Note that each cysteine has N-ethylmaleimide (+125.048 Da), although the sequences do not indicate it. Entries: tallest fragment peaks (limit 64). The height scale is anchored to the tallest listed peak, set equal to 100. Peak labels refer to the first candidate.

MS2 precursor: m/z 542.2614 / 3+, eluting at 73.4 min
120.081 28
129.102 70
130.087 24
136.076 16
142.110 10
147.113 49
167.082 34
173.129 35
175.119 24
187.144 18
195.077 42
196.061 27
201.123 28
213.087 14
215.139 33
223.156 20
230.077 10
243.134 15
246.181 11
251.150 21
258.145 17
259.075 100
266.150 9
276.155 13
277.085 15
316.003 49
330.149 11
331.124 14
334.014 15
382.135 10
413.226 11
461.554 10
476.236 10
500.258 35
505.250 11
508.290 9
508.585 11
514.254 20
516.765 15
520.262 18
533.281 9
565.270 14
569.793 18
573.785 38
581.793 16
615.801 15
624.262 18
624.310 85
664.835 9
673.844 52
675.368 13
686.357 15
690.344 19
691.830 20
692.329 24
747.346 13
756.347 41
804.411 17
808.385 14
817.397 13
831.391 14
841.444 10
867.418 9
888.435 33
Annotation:
756.347: y13^2+
500.258: y4
888.435: y8
215.139: a2
175.119: y1
692.329: y12^2+ iso1
691.830: y12^2+
624.262: b5
569.793: y10^2+
686.357: y6
243.134: b2
808.385: b7
817.397: y7
747.346: y13-18^2+
413.226: y3
461.554: y12^3+
382.135: internal DEH
Suggested sequence: LEDEHIAMSVSHTR
Certainty: 0.99
Modifications: none
Chemical formula: C67H109N21O24S
Theoretical neutral mass: 1623.7675 Da
Precursor mass error: -3.2 ppm
Intensity explained: 24%
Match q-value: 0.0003
Neutral mass: 1623.762 Da

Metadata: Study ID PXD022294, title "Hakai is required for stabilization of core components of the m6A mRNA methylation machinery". Biological source: Drosophila melanogaster. Conditions of this sample: strain: S2R+; material: cells; genotype: control knockdown (lacZ dsRNA). The protein sample was treated with trypsin for digestion. The fragmentation method was HCD, and the measurements were made on Q Exactive Plus.